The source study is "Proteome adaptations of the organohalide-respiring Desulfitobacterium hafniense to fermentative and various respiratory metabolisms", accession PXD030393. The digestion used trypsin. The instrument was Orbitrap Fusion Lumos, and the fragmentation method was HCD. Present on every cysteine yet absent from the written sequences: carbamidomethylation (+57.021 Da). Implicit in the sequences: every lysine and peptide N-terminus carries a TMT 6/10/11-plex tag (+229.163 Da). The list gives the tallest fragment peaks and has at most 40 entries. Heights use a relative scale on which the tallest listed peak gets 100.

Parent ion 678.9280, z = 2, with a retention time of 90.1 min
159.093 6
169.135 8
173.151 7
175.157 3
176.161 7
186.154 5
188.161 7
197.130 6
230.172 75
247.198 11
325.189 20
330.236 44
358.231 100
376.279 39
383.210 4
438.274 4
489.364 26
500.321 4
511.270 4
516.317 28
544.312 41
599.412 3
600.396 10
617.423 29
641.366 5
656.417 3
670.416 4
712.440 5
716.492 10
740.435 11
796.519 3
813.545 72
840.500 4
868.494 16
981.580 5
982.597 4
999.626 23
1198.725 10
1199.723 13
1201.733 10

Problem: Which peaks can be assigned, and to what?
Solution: {"358.231": "b1+", "230.172": "intact tag", "813.545": "y5+", "330.236": "a1+", "544.312": "b2+", "376.279": "y1+", "617.423": "y3+", "516.317": "a2+", "489.364": "y2+", "999.626": "y6+", "325.189": "internal PVQ", "868.494": "b5+", "740.435": "b4+", "600.396": "y3-NH3+", "716.492": "y4+", "169.135": "internal PV-CO", "159.093": "immonium W", "197.130": "internal PV", "712.440": "a4+", "641.366": "b3+", "981.580": "b6+", "670.416": "parent-NH3++", "383.210": "internal WPV", "511.270": "internal WPVQ", "840.500": "a5+", "500.321": "y6++", "438.274": "internal PVQI", "982.597": "y6-NH3+", "599.412": "y3-H2O+", "796.519": "y5-NH3+"}

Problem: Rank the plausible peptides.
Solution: {"QWPVQIK": 0.99}